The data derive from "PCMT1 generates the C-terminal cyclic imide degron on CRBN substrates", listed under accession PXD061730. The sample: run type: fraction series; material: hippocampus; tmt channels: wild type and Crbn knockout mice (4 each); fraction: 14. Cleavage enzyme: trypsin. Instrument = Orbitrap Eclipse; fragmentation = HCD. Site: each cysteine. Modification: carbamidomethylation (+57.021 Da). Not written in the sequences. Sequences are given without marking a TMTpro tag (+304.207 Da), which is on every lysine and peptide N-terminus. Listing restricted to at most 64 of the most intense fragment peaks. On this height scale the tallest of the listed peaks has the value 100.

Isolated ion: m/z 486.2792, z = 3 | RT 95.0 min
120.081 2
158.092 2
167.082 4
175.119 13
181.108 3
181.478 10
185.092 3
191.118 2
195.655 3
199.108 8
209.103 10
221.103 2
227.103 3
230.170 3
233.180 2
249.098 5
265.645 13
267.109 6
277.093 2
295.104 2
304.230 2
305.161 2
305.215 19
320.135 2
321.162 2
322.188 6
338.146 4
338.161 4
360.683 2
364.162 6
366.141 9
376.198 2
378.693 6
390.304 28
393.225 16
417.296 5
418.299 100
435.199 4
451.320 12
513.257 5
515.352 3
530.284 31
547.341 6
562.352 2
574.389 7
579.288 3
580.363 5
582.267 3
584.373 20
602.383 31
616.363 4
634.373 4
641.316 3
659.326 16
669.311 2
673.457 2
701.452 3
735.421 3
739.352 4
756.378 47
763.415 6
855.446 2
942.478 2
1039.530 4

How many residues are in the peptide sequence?
Its length is 10 residues.

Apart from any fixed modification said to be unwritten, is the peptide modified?
No modifications to list.

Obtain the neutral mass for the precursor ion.
Taking the proton mass 1.00728 off the m/z and then multiplying by 3 gives 1455.816 Da.

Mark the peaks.
y1 175.119
y2 322.188
y3 393.225
y4 530.284
y4^2+ 265.645
y5 659.326
y6 756.378
y6^2+ 378.693
y7 855.446
y8 942.478
y9 1039.530
b1 418.299
b2 515.352
b3 602.383
b4 701.452
y1-NH3 158.092
y2-NH3 305.161
y3-NH3 376.198
y4-NH3 513.257
y5-H2O 641.316
y5-H2O^2+ 321.162
y6-NH3 739.352
b3-H2O 584.373
a1 390.304
a3 574.389
a4 673.457
int(PS-H2O) 167.082
int(HA-CO) 181.108
int(PS) 185.092
int(PE-CO) 199.108
int(HA) 209.103
int(PE) 227.103
int(EH-H2O) 249.098
int(EH) 267.109
int(EHA-H2O) 320.135
int(EHA) 338.146
int(PEH) 364.162
int(PEHA) 435.199
int(PEHAF) 582.267
immonium F 120.081
tag ion 305.215

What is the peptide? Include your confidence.
IPSVPEHAFR
Estimated confidence: 0.99

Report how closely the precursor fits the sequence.
The computed m/z is 486.2792; the error is therefore -0.1 ppm.

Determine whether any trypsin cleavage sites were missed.
None present.

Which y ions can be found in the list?
y1, y2, y3, y4, y5, y6, y7, y8 and y9.